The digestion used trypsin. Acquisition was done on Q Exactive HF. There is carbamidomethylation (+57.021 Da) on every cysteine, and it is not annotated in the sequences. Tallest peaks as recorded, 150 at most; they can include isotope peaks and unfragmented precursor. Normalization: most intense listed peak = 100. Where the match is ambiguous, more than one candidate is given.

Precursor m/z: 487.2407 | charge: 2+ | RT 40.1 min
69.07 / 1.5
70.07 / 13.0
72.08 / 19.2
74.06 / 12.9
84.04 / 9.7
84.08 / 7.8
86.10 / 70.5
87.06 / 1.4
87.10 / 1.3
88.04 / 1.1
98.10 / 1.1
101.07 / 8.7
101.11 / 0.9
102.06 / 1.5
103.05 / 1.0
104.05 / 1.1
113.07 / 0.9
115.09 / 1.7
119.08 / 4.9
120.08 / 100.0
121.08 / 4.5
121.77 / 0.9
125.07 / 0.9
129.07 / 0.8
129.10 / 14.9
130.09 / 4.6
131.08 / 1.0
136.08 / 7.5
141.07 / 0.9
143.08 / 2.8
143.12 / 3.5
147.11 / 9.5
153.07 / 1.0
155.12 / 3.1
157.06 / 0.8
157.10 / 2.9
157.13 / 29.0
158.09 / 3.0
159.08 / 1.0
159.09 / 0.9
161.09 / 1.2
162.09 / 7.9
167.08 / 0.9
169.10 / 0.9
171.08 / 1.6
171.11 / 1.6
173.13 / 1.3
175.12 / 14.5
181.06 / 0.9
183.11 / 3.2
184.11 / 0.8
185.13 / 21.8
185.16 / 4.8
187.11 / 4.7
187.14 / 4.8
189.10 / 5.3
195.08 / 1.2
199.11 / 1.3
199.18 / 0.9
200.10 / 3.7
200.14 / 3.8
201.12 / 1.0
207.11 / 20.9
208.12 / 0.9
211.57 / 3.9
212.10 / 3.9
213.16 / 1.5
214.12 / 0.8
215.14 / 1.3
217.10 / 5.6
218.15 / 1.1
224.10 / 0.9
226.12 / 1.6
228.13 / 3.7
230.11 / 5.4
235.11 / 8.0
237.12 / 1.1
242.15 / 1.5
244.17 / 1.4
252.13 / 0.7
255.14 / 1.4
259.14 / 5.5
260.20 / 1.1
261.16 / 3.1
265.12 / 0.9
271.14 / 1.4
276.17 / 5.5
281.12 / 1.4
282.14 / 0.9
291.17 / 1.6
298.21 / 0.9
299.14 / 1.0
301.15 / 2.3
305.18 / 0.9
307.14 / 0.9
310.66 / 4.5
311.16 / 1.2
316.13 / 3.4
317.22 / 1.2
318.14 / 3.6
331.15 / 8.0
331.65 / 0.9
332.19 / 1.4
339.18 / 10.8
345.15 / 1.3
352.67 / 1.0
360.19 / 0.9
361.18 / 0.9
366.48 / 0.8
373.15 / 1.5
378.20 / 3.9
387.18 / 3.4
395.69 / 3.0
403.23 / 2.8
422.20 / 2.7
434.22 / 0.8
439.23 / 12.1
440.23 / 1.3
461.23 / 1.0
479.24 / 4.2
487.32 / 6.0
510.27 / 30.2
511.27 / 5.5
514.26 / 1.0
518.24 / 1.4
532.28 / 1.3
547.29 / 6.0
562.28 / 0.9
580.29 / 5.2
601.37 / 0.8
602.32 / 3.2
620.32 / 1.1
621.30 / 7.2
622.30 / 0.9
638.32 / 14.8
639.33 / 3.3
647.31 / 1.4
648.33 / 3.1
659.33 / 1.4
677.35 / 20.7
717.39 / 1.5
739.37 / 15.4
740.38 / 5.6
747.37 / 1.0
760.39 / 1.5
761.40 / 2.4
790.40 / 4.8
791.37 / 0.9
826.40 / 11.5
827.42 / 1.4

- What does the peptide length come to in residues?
  It has 8 residues.

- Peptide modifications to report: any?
  No, none.

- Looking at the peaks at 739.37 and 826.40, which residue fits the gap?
  With a residue mass of 87.03, serine (S) matches the gap of 87.03.

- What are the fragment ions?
    175.12 y1
  276.17 y2
  439.23 y3
  510.27 y4
  638.32 y5
  739.37 y6
  826.40 y7
  235.11 b2
  158.09 y1-NH3
  259.14 y2-NH3
  422.20 y3-NH3
  620.32 y5-H2O
  621.30 y5-NH3
  310.66 y5-H2O++
  361.18 y6-H2O++
  217.10 b2-H2O
  318.14 b3-H2O
  207.11 a2
  301.15 int(TQA)
  74.06 immonium T
  84.04 immonium Q-NH3
  101.07 immonium Q
  120.08 immonium F
  136.08 immonium Y
  121.08 immonium F iso1
  208.12 a2 iso1
  311.16 y5-H2O++ iso1
  440.23 y3 iso1
  511.27 y4 iso1
  622.30 y5-NH3 iso1
  639.33 y5 iso1
  740.38 y6 iso1

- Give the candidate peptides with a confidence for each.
  FSTQAYTR - confident, 99%

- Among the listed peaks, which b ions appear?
  b2.

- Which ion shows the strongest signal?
  What appears at m/z 120.08 is immonium F, namely the immonium ion of phenylalanine.